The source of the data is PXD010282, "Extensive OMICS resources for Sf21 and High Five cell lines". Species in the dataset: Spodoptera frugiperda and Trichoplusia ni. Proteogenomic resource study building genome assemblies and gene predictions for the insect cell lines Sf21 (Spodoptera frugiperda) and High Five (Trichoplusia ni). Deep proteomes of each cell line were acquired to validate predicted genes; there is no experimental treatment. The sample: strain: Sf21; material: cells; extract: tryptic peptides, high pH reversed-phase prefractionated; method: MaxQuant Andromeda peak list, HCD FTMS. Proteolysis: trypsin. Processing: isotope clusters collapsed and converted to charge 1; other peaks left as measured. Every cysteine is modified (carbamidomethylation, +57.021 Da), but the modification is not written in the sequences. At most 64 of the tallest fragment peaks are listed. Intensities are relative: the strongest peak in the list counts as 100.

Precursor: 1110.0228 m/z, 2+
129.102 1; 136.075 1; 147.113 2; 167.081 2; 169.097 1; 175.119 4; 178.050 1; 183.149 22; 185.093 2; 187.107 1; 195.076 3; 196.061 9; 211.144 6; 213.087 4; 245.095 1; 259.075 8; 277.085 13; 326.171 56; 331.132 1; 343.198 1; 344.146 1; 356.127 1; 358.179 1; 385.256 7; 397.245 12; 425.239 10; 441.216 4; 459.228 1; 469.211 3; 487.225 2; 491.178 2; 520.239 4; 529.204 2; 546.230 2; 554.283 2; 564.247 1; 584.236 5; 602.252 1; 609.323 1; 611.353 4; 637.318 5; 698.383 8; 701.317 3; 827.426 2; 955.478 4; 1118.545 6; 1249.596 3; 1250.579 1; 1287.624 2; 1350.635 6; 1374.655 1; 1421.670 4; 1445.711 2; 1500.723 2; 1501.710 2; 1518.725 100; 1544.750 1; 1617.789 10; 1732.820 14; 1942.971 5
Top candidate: EM[+15.9949]PIDVPATMYQESPEPLR
How sure: high, 99%
Modified residues: oxidation on M2; Elemental formula: C96H151N23O33S2; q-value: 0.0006; Observed mass: 2218.031 Da; Stretches of unproven order: E1-M2, P3-I4, P15-E16, P17-L18
Assigned peaks: 175.119: y1+, 385.256: y3+, 611.353: y5+, 698.383: y6+, 827.426: y7+, 955.478: y8+, 1118.545: y9+, 1249.596: y10+, 1350.635: y11+, 1421.670: y12+, 1518.725: y13+, 1617.789: y14+, 1732.820: y15+, 1942.971: y17+, 277.085: b2+, 487.225: b4+, 602.252: b5+, 701.317: b6+, 1500.723: y13-H2O+, 1501.710: y13-NH3+, 213.087: b2-CH4SO+, 259.075: b2-H2O+, 356.127: b3-H2O+, 469.211: b4-H2O+, 584.236: b5-H2O+, 637.318: b6-CH4SO+, 459.228: a4+, 167.081: internal-SP-H2O, 169.097: internal-PA, 183.149: internal-PI-CO, 185.093: internal-SP, 211.144: internal-PI, 245.095: internal-M[+15.9949]P, 326.171: internal-PID, 358.179: internal-M[+15.9949]PI, 425.239: internal-PIDV, 564.247: internal-PATMY, 136.075: immonium Y